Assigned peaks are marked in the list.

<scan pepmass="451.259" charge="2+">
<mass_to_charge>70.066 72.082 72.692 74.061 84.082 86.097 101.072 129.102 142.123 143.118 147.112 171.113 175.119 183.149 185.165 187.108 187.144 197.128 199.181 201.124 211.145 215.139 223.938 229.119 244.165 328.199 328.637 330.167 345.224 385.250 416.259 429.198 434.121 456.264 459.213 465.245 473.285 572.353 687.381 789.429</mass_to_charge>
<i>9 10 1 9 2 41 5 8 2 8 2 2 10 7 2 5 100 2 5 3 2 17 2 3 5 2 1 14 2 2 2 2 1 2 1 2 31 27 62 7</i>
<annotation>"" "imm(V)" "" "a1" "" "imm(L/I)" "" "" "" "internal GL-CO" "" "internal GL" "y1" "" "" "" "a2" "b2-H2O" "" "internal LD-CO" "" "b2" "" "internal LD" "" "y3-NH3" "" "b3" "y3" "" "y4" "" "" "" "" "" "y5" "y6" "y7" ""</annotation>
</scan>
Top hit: TLDVGAGLR - 0.99
Modifications: none
Formula: C38H68N12O13
Protein match: AMP-dependent synthetase/ligase domain-containing protein (SMACR_01764, A0A8S9A0U6)
Residues: 133-141
Neutral mass: 900.503 Da
Order not shown by the fragments: T1-L2, G7-L8

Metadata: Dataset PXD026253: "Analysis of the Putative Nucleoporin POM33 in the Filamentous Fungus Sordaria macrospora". In terms of species, the sample is from Sordaria macrospora. Experimental condition: material: mycelium; medium: biomalt maize medium (BMM), liquid; time: 3 days growth; extract: anti-TagRFP-T pulldown, in-gel tryptic digest. Peptides were produced with trypsin as the protease. The mass spectrometer was Q Exactive HF. Charge deconvolution was applied to those fragments whose charge was readable.